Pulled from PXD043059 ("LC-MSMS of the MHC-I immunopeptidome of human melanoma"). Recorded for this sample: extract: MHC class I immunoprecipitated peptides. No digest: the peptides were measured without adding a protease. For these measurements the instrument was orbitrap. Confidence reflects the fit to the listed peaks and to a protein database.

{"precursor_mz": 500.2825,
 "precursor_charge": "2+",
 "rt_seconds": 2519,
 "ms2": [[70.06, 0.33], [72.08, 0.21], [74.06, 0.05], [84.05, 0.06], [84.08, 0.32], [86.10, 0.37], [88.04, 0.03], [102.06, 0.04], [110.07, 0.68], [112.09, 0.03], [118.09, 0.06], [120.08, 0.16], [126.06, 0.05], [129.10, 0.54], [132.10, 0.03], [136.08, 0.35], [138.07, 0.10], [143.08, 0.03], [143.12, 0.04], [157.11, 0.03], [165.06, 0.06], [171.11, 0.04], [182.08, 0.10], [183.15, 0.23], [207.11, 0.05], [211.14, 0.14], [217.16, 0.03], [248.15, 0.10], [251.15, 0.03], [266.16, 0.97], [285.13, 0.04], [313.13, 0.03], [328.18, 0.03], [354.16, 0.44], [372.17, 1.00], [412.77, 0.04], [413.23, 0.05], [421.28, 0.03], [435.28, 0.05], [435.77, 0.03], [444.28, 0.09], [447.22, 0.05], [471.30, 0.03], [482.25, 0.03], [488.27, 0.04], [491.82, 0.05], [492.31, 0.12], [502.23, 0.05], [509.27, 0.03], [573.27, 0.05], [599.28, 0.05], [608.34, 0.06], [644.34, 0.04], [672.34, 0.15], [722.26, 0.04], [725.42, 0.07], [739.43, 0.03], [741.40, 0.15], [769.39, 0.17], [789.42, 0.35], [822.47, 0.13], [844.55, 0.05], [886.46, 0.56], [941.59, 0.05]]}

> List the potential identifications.
IPPM[Oxidation]EKAVV
P(correct): 0.85

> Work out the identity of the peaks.
70.06 → Imm-P
72.08 → Imm-V
84.05 → Imm-E-H2O
84.08 → Imm-K-NH3
86.10 → Imm-L/I
102.06 → Imm-E
118.09 → y1
183.15 → a2
211.14 → b2
217.16 → y2
502.23 → int PM[Oxidation]EK
599.28 → int PPM[Oxidation]EK
672.34 → int PM[Oxidation]EKAV
725.42 → y7-CH4SO
789.42 → y7
822.47 → y8-CH4SO
886.46 → y8

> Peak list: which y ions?
y1, y2, y7 and y8.